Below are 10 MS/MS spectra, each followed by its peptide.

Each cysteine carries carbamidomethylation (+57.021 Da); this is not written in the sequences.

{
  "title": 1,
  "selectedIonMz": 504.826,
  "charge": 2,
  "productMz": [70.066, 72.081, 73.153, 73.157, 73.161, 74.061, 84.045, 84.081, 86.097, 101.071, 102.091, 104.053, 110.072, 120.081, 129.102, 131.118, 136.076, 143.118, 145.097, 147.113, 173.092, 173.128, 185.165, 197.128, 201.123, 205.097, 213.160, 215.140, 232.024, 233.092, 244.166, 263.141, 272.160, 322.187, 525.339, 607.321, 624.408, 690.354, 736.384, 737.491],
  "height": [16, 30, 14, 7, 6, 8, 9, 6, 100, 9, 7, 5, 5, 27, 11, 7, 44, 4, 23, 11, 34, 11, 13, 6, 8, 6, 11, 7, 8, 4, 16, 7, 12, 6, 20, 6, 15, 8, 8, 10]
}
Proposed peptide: TAVIVPALPK [99%]
Modifications: none
Theoretical neutral mass: 1007.6379 Da
Source protein: Acyl-CoA synthetase short-chain family member 3, mitochondrial (NEMVEDRAFT_v1g158601, A7RH51)
Neutral mass: 1007.637 Da
Fragment matches:
- imm P, 70.066
- imm V, 72.081
- a1+, 74.061
- imm K-NH3, 84.081
- imm L/I, 86.097
- y1-H2O+, 129.102
- a2+, 145.097
- y1+, 147.113
- b2+, 173.092
- VI-CO internal, 185.165
- VP internal, 197.128
- VI internal, 213.160
- y2+, 244.166
- b3+, 272.160
- y5+, 525.339
- y6+, 624.408
- y7+, 737.491

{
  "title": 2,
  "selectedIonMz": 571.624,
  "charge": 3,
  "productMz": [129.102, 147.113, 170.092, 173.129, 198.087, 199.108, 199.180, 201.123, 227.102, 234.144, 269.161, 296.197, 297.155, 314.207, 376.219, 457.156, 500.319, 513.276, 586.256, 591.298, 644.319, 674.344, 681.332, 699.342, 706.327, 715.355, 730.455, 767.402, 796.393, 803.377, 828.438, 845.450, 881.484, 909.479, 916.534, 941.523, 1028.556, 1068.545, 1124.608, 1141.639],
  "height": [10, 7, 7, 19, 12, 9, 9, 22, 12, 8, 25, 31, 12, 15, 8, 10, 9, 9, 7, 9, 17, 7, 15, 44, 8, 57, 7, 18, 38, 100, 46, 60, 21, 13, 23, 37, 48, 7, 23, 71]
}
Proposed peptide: IQRGEDPLPDEDLSK via the M+1 peak [90%]
Modifications: none
Theoretical neutral mass: 1710.8424 Da
Neutral mass: 1711.850 Da (M+1 peak)
Fragment matches:
- y1-H2O+, 129.102
- y1+, 147.113
- y2+, 234.144
- PDED internal, 457.156
- y5+, 591.298
- b6-H2O+, 681.332
- b6+, 699.342
- y6+, 706.327
- b7+, 796.393
- y7+, 803.377
- a8+, 881.484
- b8+, 909.479

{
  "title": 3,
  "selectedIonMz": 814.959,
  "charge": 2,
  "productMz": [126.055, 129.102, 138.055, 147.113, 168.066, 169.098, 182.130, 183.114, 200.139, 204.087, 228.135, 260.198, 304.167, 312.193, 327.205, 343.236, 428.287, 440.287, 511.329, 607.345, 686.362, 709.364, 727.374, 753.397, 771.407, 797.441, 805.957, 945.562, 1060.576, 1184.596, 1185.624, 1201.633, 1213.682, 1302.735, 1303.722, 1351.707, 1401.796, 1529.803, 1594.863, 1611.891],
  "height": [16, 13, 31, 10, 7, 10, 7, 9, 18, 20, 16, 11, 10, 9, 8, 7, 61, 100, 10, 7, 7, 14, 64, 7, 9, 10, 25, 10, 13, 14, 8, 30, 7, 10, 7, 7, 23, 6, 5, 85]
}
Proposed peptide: QVVNKDVFRDPALK [99%]
Modifications: none
Theoretical neutral mass: 1627.9046 Da
Source protein: 60S ribosomal protein L27 (NEMVEDRAFT_v1g234712, A7S072)
Neutral mass: 1627.903 Da
Fragment matches:
- y1-H2O+, 129.102
- y1+, 147.113
- a2+, 200.139
- b2+, 228.135
- y2+, 260.198
- b3+, 327.205
- y4+, 428.287
- precursor-H2O++, 805.957
- y8+, 945.562
- y9+, 1060.576
- b10-NH3+, 1184.596
- b10+, 1201.633
- y11+, 1302.735
- b12-H2O+, 1351.707
- y12+, 1401.796

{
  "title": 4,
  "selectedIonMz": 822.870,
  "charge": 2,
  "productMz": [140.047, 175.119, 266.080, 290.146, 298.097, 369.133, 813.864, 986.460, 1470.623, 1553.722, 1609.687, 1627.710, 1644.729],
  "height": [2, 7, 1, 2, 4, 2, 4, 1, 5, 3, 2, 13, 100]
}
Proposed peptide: CHACIGGTNVREDR [90%]
Modifications: only the fixed ones
Theoretical neutral mass: 1643.7257 Da
Source protein: RNA helicase (NEMVEDRAFT_v1g236625, A7RTJ5)
Neutral mass: 1643.725 Da
Fragment matches:
- y1+, 175.119
- y2+, 290.146
- b2+, 298.097
- b3+, 369.133
- precursor-H2O++, 813.864
- y9-NH3+, 986.460
- b13+, 1470.623
- precursor+, 1644.729

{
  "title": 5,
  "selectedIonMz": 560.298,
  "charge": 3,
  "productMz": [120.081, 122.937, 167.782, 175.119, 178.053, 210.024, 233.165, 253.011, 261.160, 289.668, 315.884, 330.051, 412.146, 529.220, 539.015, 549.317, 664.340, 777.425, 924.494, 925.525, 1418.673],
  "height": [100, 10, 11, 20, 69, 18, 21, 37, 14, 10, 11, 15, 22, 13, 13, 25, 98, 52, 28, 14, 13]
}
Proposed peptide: EGQDVLLFIDNIFR [90%]
Modifications: none
Theoretical neutral mass: 1677.8726 Da
Source protein: ATP synthase subunit beta (NEMVEDRAFT_v1g230667, A7SPP0)
Neutral mass: 1677.872 Da
Fragment matches:
- imm F, 120.081
- y1+, 175.119
- LF-CO internal, 233.165
- LF internal, 261.160
- b4-H2O+, 412.146
- b5+, 529.220
- y4+, 549.317
- y5+, 664.340
- y6+, 777.425
- y7+, 924.494

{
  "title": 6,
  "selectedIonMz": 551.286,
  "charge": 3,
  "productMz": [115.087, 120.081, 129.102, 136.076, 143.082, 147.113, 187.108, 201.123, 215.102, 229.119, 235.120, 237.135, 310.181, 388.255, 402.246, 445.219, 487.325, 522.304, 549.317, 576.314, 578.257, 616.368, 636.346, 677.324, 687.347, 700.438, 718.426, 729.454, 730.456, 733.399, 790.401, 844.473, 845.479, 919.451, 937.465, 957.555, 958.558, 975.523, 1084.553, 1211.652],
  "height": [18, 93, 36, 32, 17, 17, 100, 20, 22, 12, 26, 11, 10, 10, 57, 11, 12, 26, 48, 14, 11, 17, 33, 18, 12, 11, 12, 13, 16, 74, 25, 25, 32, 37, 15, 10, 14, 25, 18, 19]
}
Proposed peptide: DVEPHVIEPSFGIGR [99%]
Modifications: none
Theoretical neutral mass: 1650.8366 Da
Source protein: Glycine--tRNA ligase (NEMVEDRAFT_v1g162025, A7RRU7)
Neutral mass: 1650.836 Da
Fragment matches:
- imm F, 120.081
- a2+, 187.108
- VE-CO internal, 201.123
- b2+, 215.102
- VE internal, 229.119
- PH internal, 235.120
- HV internal, 237.135
- y4+, 402.246
- y5+, 549.317
- PHVIE internal, 576.314
- b5+, 578.257
- y6+, 636.346
- b6+, 677.324
- y7+, 733.399
- b8+, 919.451
- y9+, 975.523
- y11+, 1211.652

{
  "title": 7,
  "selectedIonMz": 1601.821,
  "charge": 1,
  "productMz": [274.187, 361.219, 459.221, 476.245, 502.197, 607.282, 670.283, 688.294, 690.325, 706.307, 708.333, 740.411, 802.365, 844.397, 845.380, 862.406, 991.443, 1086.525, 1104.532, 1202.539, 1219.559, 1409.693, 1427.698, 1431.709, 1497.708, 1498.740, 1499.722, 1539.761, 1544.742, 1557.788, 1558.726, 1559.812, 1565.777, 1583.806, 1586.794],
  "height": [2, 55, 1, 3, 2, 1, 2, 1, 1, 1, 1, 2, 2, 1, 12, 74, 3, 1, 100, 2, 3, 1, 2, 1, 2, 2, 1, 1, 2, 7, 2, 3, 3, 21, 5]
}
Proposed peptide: AVLVDLEPGTMDSVR [99%]
Modifications: none
Theoretical neutral mass: 1600.8131 Da
Neutral mass: 1600.814 Da
Fragment matches:
- y2+, 274.187
- y3+, 361.219
- y4+, 476.245
- PGTMD internal, 502.197
- y5+, 607.282
- y6+, 708.333
- b7+, 740.411
- y8-H2O+, 844.397
- y8-NH3+, 845.380
- y8+, 862.406
- y9+, 991.443
- y10-H2O+, 1086.525
- y10+, 1104.532
- y11-NH3+, 1202.539
- y11+, 1219.559
- b14-H2O+, 1409.693
- b14+, 1427.698
- y13+, 1431.709
- precursor-H2O+, 1583.806

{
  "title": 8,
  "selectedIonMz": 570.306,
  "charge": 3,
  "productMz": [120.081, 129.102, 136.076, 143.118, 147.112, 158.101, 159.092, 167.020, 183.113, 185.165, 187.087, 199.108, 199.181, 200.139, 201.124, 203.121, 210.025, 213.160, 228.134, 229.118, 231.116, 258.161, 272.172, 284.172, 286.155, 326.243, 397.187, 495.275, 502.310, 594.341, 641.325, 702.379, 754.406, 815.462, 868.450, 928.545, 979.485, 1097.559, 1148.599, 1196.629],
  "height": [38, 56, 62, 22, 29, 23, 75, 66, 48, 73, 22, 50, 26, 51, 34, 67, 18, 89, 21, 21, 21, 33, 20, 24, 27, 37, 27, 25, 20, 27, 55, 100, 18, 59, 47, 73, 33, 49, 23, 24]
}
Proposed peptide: QVWVVTQNIDELHK [99%]
Modifications: none
Theoretical neutral mass: 1707.8944 Da
Source protein: NAD-dependent protein deacylase (NEMVEDRAFT_v1g86891, A7RMK8)
Neutral mass: 1707.896 Da
Fragment matches:
- y1-H2O+, 129.102
- y1+, 147.112
- imm W, 159.092
- a2+, 200.139
- b2+, 228.134
- y2+, 284.172
- b3-NH3+, 397.187
- b4-H2O+, 495.275
- b5-H2O+, 594.341
- y5+, 641.325
- y6+, 754.406
- y7+, 868.450
- y8-NH3+, 979.485
- y9+, 1097.559
- y10+, 1196.629

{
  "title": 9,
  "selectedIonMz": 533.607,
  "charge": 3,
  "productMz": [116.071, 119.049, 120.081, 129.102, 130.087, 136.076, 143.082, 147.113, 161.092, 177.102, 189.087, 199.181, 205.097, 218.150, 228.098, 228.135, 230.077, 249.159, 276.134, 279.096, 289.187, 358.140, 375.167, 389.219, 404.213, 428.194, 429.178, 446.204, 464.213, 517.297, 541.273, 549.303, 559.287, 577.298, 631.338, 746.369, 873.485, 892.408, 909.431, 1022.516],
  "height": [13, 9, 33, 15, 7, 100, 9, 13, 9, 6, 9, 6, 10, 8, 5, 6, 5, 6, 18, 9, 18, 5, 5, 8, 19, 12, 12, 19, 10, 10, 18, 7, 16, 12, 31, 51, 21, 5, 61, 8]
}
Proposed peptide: STGFALIYDNLDAAK [99%]
Modifications: none
Theoretical neutral mass: 1597.7988 Da
Source protein: 40S ribosomal protein S24 (NEMVEDRAFT_v1g244934, A7SFM1)
Neutral mass: 1597.799 Da
Fragment matches:
- imm F, 120.081
- y1-H2O+, 129.102
- y1-NH3+, 130.087
- imm Y, 136.076
- AA internal, 143.082
- y1+, 147.113
- a2+, 161.092
- GF-CO internal, 177.102
- b2+, 189.087
- GF internal, 205.097
- y2+, 218.150
- b3-H2O+, 228.098
- NL internal, 228.135
- DN internal, 230.077
- GFA internal, 276.134
- YD internal, 279.096
- y3+, 289.187
- b4-H2O+, 375.167
- GFAL internal, 389.219
- y4+, 404.213
- b5-H2O+, 446.204
- b5+, 464.213
- y5+, 517.297
- a6+, 549.303
- b6-H2O+, 559.287
- b6+, 577.298
- y6+, 631.338
- y7+, 746.369
- y8-NH3+, 892.408
- y8+, 909.431
- y9+, 1022.516

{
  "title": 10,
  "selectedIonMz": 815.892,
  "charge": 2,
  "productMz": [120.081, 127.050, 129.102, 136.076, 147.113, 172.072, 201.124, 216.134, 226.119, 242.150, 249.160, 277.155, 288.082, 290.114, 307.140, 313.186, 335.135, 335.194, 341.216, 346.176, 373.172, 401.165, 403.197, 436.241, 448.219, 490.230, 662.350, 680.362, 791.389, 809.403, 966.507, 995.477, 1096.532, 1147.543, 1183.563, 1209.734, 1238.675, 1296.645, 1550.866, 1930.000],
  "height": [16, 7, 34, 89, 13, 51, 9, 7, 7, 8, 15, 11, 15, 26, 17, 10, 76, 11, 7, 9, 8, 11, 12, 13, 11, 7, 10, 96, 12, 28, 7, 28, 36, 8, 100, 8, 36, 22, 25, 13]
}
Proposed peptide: GNYLSTWEPFTTSK [99%]
Modifications: none
Theoretical neutral mass: 1629.7675 Da
Source protein: Eukaryotic translation initiation factor 2A (NEMVEDRAFT_v1g243561, A7S8G4)
Neutral mass: 1629.769 Da
Fragment matches:
- imm F, 120.081
- y1-H2O+, 129.102
- imm Y, 136.076
- y1+, 147.113
- b2+, 172.072
- LS internal, 201.124
- y2-H2O+, 216.134
- YL-CO internal, 249.160
- YL internal, 277.155
- a3+, 307.140
- b3+, 335.135
- y3+, 335.194
- PFT internal, 346.176
- y4+, 436.241
- b4+, 448.219
- y6-H2O+, 662.350
- y6+, 680.362
- y7-H2O+, 791.389
- y7+, 809.403
- y8+, 995.477
- y9+, 1096.532
- y10+, 1183.563
- y11+, 1296.645

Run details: Sample source (organism): Nematostella vectensis. The study compares proteomes, especially toxin abundances, across life stages of the sea anemone Nematostella vectensis. Unfertilized eggs (4 replicates) were re-run separately from other stages to avoid carry-over of abundant adult toxins, and one adult female sample was re-run for comparability with the earlier dataset. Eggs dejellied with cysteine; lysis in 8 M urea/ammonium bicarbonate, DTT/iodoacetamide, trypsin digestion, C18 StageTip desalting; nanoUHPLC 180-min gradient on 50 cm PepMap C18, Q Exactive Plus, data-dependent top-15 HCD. Enzyme used for proteolysis: trypsin. Fragments with a clear isotope pattern were recalculated as singly charged ions.